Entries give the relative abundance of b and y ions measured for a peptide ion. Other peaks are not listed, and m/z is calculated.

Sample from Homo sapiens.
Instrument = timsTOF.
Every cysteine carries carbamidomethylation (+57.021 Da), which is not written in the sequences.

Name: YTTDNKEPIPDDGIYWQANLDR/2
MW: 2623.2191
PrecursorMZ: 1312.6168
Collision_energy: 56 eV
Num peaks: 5
588.310 67 y5
852.373 55 b7
1062.510 64 b9
1235.617 27 y10
1274.590 100 b11

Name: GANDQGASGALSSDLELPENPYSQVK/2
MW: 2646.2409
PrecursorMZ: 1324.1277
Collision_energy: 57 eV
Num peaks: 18
486.194 49 b5
614.253 43 b7
701.285 21 b8
721.388 50 y6
758.306 23 b9
829.344 55 b10
835.431 46 y7
942.428 24 b11
964.473 24 y8
1061.526 68 y9
1116.492 35 b13
1174.610 20 y10
1231.519 19 b14
1344.603 100 b15
1416.737 61 y12
1473.645 47 b16
1586.729 30 b17
1618.796 57 y14

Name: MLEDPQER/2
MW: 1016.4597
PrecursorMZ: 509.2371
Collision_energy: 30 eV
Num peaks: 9
304.162 33 y2
374.174 48 b3
432.220 15 y3
489.201 28 b4
529.273 100 y4
586.254 58 b5
644.300 25 y5
773.342 60 y6
886.427 16 y7

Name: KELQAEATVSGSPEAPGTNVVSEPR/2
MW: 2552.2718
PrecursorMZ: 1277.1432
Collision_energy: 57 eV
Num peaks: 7
499.287 43 b4
770.404 100 b7
871.452 70 b8
970.520 57 b9
1055.548 12 y10
1057.552 43 b10
1496.734 55 y15

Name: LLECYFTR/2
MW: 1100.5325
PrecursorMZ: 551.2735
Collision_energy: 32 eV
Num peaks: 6
276.167 19 y2
423.235 21 y3
586.298 62 y4
746.329 100 y5
875.372 93 y6
988.456 29 y7

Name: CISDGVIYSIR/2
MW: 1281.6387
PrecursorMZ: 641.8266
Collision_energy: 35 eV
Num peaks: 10
375.235 55 y3
538.298 52 y4
632.271 92 b6
651.382 44 y5
750.451 96 y6
807.472 100 y7
908.418 26 b8
922.499 53 y8
995.450 52 b9
1009.531 22 y9

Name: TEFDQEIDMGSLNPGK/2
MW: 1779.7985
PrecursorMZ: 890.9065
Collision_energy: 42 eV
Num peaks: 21
301.187 93 y3
378.166 32 b3
415.230 71 y4
493.193 28 b4
528.314 93 y5
615.346 11 y6
621.251 74 b5
672.367 87 y7
750.294 59 b6
803.408 66 y8
863.378 100 b7
918.435 64 y9
978.405 91 b8
1031.519 49 y10
1160.562 73 y11
1166.467 45 b10
1253.499 39 b11
1288.620 59 y12
1366.583 54 b12
1403.647 15 y13
1480.626 11 b13